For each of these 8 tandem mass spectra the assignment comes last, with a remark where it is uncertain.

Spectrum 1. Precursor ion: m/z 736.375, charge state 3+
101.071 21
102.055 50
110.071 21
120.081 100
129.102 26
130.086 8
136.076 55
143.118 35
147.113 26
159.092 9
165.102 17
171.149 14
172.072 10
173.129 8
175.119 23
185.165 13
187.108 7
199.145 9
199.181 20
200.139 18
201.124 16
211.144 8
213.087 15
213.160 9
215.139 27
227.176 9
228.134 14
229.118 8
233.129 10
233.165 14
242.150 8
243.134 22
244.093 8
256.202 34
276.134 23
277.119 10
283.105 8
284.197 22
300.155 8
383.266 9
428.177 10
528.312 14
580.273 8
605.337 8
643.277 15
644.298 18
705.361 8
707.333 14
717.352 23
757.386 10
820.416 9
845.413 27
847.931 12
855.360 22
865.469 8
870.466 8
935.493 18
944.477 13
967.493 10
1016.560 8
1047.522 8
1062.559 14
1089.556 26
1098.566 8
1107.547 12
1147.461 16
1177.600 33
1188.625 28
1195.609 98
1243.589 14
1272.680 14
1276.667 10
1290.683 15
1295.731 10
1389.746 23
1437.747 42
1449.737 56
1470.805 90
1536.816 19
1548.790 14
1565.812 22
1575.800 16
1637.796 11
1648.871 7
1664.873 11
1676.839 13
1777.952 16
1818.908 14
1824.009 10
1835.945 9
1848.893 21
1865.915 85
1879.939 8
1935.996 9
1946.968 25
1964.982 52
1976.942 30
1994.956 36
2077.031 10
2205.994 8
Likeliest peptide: ENETLLAVGTAYVQGEDVAAR with an M+1 precursor
Confidence: low
Peak identities: 101.071 -> immonium Q, 102.055 -> a1, 136.076 -> immonium Y, 175.119 -> y1, 244.093 -> b2, 717.352 -> y7, 845.413 -> y8, 870.466 -> b8, 944.477 -> y9, 1107.547 -> y10, 2077.031 -> y20

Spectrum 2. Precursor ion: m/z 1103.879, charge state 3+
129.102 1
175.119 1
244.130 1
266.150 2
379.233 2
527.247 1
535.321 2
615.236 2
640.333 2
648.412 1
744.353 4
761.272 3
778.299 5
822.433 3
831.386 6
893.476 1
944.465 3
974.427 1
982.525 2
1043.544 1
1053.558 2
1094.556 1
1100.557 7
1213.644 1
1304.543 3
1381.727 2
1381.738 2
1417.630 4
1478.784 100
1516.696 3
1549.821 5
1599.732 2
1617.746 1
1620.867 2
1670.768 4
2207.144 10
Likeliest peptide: ADENGGAYPVSNELVTAAAPPALGVLSPEDIDR with an M+1 precursor
Confidence: very high
Peak identities: 175.119 -> y1, 244.130 -> internal-TAA, 266.150 -> internal-APP, 379.233 -> internal-PPAL, 527.247 -> internal-PVSNE, 535.321 -> internal-PPALGV, 615.236 -> b7, 640.333 -> internal-PVSNEL, 744.353 -> y6, 761.272 -> b8-NH3, 778.299 -> b8, 831.386 -> y7, 944.465 -> y8, 974.427 -> b10, 1043.544 -> y9, 1100.557 -> y10, 1213.644 -> y11, 1304.543 -> b13, 1381.738 -> y13, 1417.630 -> b14, 1478.784 -> y14, 1516.696 -> b15, 1549.821 -> y15, 1599.732 -> b16-H2O, 1617.746 -> b16, 1620.867 -> y16, 1670.768 -> b17-H2O

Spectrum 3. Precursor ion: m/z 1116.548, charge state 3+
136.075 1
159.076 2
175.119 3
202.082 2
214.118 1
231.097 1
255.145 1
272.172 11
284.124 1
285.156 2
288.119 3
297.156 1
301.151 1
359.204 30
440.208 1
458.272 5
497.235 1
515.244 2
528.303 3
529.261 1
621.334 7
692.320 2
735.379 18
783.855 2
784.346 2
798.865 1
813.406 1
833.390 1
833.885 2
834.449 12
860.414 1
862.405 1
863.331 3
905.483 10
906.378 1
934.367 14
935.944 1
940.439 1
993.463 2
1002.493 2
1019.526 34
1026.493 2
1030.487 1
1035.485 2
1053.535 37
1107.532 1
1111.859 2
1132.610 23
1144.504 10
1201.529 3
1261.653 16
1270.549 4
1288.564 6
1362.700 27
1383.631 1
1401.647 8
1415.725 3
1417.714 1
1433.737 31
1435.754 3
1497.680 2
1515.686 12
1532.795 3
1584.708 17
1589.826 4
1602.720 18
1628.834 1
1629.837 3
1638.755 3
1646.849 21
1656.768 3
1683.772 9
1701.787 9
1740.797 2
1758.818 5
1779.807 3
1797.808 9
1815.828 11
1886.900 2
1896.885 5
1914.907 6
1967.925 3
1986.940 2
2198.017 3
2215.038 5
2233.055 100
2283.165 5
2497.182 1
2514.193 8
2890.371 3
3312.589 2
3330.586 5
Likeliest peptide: unassigned

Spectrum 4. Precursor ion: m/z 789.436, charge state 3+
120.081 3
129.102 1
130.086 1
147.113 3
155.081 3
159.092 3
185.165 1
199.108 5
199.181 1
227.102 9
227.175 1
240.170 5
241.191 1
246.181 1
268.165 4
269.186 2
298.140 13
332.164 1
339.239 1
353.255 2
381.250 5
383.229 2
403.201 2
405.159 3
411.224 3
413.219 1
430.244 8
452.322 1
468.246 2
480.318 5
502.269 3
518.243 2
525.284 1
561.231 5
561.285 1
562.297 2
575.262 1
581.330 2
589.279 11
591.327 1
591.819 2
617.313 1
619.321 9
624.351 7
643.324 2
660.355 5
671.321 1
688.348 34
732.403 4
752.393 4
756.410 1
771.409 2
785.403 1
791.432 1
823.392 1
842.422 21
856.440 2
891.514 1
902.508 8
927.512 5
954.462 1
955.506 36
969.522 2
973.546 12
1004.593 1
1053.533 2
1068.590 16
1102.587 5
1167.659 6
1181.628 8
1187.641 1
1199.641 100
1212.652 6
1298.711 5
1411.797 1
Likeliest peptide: WAM[+15.9949]LAVPGILVPEALGLGNW[+15.9949]VK
Confidence: moderate
Other candidates: W[+15.9949]AMLAVPGILVPEALGLGNW[+15.9949]VK (very low)
The fragments leave the site open.
Peak identities (first sequence): 129.102 -> y1-H2O, 130.086 -> y1-NH3, 147.113 -> y1, 155.081 -> internal-PG, 159.092 -> immonium W, 199.108 -> internal-PE-CO, 199.181 -> internal-IL-CO, 227.102 -> internal-PE, 227.175 -> internal-IL, 246.181 -> y2, 268.165 -> internal-AVP, 298.140 -> internal-PEA, 332.164 -> internal-AM[+15.9949]L, 381.250 -> internal-LAVP, 403.201 -> internal-AM[+15.9949]LA, 405.159 -> b3, 411.224 -> internal-PEAL, 430.244 -> y3-H2O, 468.246 -> internal-PEALG, 480.318 -> internal-PGILV, 518.243 -> b4, 525.284 -> b5-CH4SO, 561.285 -> a5, 562.297 -> y4, 581.330 -> internal-PEALGL, 589.279 -> b5, 619.321 -> y5, 624.351 -> b6-CH4SO, 660.355 -> a6, 688.348 -> b6, 732.403 -> y6, 785.403 -> b7, 842.422 -> b8, 891.514 -> b9-CH4SO, 902.508 -> y8, 927.512 -> a9, 955.506 -> b9, 973.546 -> y9, 1004.593 -> b10-CH4SO, 1068.590 -> b10, 1102.587 -> y10, 1167.659 -> b11, 1181.628 -> y11-H2O, 1199.641 -> y11, 1298.711 -> y12, 1411.797 -> y13

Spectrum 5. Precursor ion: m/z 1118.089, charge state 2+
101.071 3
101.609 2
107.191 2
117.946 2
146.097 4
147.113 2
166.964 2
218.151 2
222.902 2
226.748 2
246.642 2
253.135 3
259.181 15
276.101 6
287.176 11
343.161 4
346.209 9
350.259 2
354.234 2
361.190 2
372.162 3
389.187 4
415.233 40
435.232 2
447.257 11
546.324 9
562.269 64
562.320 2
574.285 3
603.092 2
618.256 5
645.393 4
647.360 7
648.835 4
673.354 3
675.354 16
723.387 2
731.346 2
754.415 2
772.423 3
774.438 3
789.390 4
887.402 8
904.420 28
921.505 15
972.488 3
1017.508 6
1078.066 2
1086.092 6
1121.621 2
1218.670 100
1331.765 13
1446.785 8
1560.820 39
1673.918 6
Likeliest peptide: [+26.0157]-LFQM[+15.9949]INDLPTVFEVVTGAAK
Confidence: high
Peak identities: 101.071 -> immonium Q, 147.113 -> y1, 218.151 -> y2, 259.181 -> a2, 276.101 -> internal-QM[+15.9949], 287.176 -> b2, 343.161 -> internal-IND, 346.209 -> y4, 389.187 -> internal-QM[+15.9949]I, 415.233 -> b3, 447.257 -> y5, 546.324 -> y6, 562.269 -> b4, 574.285 -> internal-PTVFE, 645.393 -> y7, 647.360 -> a5, 673.354 -> internal-PTVFEV, 675.354 -> b5, 774.438 -> y8, 789.390 -> b6, 887.402 -> b7-NH3, 904.420 -> b7, 921.505 -> y9, 1017.508 -> b8, 1086.092 -> p-CH4SO(2+), 1121.621 -> y11, 1218.670 -> y12, 1331.765 -> y13, 1446.785 -> y14, 1560.820 -> y15, 1673.918 -> y16

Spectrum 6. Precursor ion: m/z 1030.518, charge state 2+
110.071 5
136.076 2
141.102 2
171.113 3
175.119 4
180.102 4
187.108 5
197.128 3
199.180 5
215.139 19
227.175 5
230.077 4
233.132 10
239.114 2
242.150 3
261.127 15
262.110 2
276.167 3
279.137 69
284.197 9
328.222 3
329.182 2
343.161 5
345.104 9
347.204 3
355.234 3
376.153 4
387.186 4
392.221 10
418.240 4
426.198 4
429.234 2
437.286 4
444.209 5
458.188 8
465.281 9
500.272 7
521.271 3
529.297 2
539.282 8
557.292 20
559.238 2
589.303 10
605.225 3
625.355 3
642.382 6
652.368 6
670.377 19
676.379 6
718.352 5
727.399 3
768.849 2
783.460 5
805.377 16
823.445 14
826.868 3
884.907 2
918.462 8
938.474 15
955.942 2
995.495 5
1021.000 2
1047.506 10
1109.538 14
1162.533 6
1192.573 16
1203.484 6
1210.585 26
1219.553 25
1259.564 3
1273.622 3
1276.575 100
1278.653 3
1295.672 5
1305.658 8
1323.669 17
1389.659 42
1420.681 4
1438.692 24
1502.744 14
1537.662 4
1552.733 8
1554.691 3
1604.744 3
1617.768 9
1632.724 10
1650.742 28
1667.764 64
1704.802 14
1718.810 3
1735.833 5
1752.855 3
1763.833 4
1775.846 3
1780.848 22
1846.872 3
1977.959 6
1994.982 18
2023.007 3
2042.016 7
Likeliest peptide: IGIASDLLGGDELSEGNAATR with an M+1 precursor
Confidence: very high
Peak identities: 171.113 -> b2, 175.119 -> y1, 230.077 -> internal-GGD, 242.150 -> internal-GIA, 276.167 -> y2, 284.197 -> b3, 329.182 -> internal-GIAS, 343.161 -> internal-LGGD, 347.204 -> y3, 355.234 -> b4, 387.186 -> internal-IASD, 418.240 -> y4, 429.234 -> internal-SDLL, 529.297 -> a6, 539.282 -> b6-H2O, 557.292 -> b6, 589.303 -> y6, 642.382 -> a7, 652.368 -> b7-H2O, 670.377 -> b7, 718.352 -> y7, 783.460 -> b8, 805.377 -> y8, 918.462 -> y9, 1047.506 -> y10, 1162.533 -> y11, 1219.553 -> y12, 1276.575 -> y13, 1323.669 -> b14-H2O, 1389.659 -> y14, 1502.744 -> y15, 1617.768 -> y16, 1704.802 -> y17, 1775.846 -> y18

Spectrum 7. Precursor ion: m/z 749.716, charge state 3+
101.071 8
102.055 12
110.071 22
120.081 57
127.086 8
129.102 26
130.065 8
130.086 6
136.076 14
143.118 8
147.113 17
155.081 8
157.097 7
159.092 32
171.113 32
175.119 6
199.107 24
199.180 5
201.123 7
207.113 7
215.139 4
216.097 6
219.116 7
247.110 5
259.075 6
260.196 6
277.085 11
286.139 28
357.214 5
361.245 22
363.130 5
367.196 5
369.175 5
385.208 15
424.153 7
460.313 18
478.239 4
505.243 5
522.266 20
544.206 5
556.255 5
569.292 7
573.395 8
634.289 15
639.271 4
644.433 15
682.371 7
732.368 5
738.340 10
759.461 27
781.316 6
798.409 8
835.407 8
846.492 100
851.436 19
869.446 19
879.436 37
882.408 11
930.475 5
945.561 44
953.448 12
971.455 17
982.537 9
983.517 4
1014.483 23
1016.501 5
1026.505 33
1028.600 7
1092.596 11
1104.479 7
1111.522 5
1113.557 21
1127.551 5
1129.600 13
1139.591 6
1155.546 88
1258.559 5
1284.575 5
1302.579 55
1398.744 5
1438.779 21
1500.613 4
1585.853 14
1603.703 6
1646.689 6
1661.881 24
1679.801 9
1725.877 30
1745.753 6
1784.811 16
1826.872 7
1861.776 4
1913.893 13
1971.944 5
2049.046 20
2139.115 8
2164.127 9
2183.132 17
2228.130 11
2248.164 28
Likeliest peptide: no reliable match

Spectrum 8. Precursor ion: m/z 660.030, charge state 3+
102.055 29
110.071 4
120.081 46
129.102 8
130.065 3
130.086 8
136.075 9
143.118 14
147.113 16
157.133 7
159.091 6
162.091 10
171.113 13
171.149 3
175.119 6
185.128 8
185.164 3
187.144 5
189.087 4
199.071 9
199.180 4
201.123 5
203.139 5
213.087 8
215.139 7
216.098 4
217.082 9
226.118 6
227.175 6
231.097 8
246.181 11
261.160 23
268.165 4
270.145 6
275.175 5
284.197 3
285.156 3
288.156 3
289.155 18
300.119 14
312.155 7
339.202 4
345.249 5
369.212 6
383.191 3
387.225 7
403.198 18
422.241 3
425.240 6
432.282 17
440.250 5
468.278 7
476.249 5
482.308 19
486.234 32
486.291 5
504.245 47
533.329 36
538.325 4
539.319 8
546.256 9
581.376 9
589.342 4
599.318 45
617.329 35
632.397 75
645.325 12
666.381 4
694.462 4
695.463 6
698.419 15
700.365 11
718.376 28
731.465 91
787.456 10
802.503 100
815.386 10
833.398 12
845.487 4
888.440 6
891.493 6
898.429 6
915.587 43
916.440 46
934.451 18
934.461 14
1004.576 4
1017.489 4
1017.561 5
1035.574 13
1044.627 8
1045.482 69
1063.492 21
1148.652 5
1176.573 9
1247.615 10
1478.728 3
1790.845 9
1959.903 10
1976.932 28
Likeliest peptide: [+26.0157]-VYNTLTDTELAVVTSVVK
Confidence: high
Peak identities: 102.055 -> immonium E, 129.102 -> y1-H2O, 130.086 -> y1-NH3, 136.075 -> immonium Y, 143.118 -> internal-AV-CO, 147.113 -> y1, 157.133 -> internal-LA-CO, 171.113 -> internal-AV, 185.128 -> internal-LA, 187.144 -> internal-TL-CO, 189.087 -> internal-TS, 199.071 -> internal-TD-H2O, 201.123 -> internal-VT, 213.087 -> internal-TE-H2O, 215.139 -> internal-TL, 216.098 -> internal-NT, 217.082 -> internal-TD, 231.097 -> internal-TE, 246.181 -> y2, 261.160 -> a2, 270.145 -> internal-VTS-H2O, 284.197 -> internal-LAV, 288.156 -> internal-VTS, 289.155 -> b2, 345.249 -> y3, 387.225 -> internal-VVTS, 403.198 -> b3, 432.282 -> y4, 476.249 -> a4, 486.234 -> b4-H2O, 504.245 -> b4, 533.329 -> y5, 599.318 -> b5-H2O, 617.329 -> b5, 632.397 -> y6, 700.365 -> b6-H2O, 718.376 -> b6, 731.465 -> y7, 802.503 -> y8, 815.386 -> b7-H2O, 833.398 -> b7, 915.587 -> y9, 916.440 -> b8-H2O, 934.451 -> b8, 1044.627 -> y10, 1045.482 -> b9-H2O, 1063.492 -> b9, 1176.573 -> b10, 1247.615 -> b11

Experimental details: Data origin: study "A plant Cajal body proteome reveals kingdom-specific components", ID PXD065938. Derived from Nicotiana benthamiana. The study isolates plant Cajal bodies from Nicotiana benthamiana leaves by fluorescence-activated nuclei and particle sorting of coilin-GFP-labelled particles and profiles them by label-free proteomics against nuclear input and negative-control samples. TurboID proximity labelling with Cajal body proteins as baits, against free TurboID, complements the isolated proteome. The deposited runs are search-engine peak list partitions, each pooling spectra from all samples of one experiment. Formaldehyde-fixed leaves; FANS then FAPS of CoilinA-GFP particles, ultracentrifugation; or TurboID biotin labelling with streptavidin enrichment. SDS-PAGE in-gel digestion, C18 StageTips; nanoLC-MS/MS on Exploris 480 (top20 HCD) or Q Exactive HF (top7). Protein digestion was performed with trypsin. Fragment peaks have been charge-reduced to 1+ wherever their charge could be determined.